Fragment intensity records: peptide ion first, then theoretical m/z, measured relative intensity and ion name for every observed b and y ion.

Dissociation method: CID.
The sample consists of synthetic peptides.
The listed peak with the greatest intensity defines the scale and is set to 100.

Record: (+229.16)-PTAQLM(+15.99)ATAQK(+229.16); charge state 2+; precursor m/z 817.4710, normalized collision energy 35
376.276;50 <y1>
575.371;50 <y3>
627.366;100 <b4>
740.450;100 <b5>
747.456;50 <y5>
894.492;50 <y6>
1007.576;50 <y7>
1258.666;50 <b10>

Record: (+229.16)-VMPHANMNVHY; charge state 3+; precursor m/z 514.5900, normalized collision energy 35
182.081;4 <y1>
319.140;15 <y2>
329.239;4 <b1>
347.699;57 <b4²⁺>
383.218;14 <b5²⁺>
418.208;2 <y3>
424.690;4 <y7²⁺>
440.239;16 <b6²⁺>
460.279;95 <b2>
493.219;10 <y8²⁺>
532.251;3 <y4>
541.745;8 <y9²⁺>
557.332;11 <b3>
562.781;54 <b8²⁺>
607.266;1 <y10²⁺>
612.315;100 <b9²⁺>
663.292;6 <y5>
680.844;28 <b10²⁺>
694.391;12 <b4>
765.428;2 <b5>
777.335;18 <y6>
848.372;26 <y7>

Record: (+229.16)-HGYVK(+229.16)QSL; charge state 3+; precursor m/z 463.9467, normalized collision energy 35
219.134;9 <y2>
294.161;14 <b3²⁺>
343.695;20 <b4²⁺>
347.193;8 <y3>
367.229;7 <b1>
402.263;3 <y5²⁺>
424.251;4 <b2>
512.305;4 <y7²⁺>
522.324;100 <b5²⁺>
586.353;65 <b6²⁺>
587.314;34 <b3>
629.869;8 <b7²⁺>
686.382;4 <b4>
704.450;12 <y4>
803.519;3 <y5>

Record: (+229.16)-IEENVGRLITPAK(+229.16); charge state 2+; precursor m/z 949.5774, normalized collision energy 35
343.254;12 <b1>
376.276;54 <y1>
447.313;5 <y2>
472.297;18 <b2>
514.345;2 <y7²⁺>
542.856;8 <y8²⁺>
544.366;100 <y3>
570.832;11 <b8²⁺>
592.390;9 <y9²⁺>
601.339;38 <b3>
627.374;14 <b9²⁺>
645.413;55 <y4>
649.411;48 <y10²⁺>
677.898;6 <b10²⁺>
713.933;54 <y11²⁺>
715.382;43 <b4>
726.425;9 <b11²⁺>
758.497;18 <y5>
761.943;3 <b12²⁺>
778.454;9 <y12²⁺>
814.451;17 <b5>
871.472;95 <b6>
1027.573;23 <b7>
1084.704;23 <y8>
1140.657;17 <b8>
1183.772;12 <y9>
1253.741;52 <b9>
1297.815;17 <y10>
1354.789;54 <b10>
1426.858;14 <y11>
1522.879;20 <b12>
1555.901;18 <y12>

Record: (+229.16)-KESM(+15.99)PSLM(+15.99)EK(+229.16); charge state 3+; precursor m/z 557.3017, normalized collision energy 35
326.681;6 <y3²⁺>
358.265;2 <b1>
361.191;2 <b4²⁺>
376.276;100 <y1>
383.223;8 <y4²⁺>
409.718;2 <b5²⁺>
426.739;2 <y5²⁺>
453.234;15 <b6²⁺>
475.265;79 <y6²⁺>
487.308;12 <b2>
505.318;24 <y2>
509.776;27 <b7²⁺>
548.783;13 <y7²⁺>
574.340;15 <b3>
583.293;27 <b8²⁺>
592.299;6 <y8²⁺>
647.815;20 <b9²⁺>
652.354;45 <y3>
656.820;1 <y9²⁺>
721.375;50 <b4>
765.438;12 <y4>
852.470;3 <y5>
905.460;4 <b6>
949.523;10 <y6>
1018.544;2 <b7>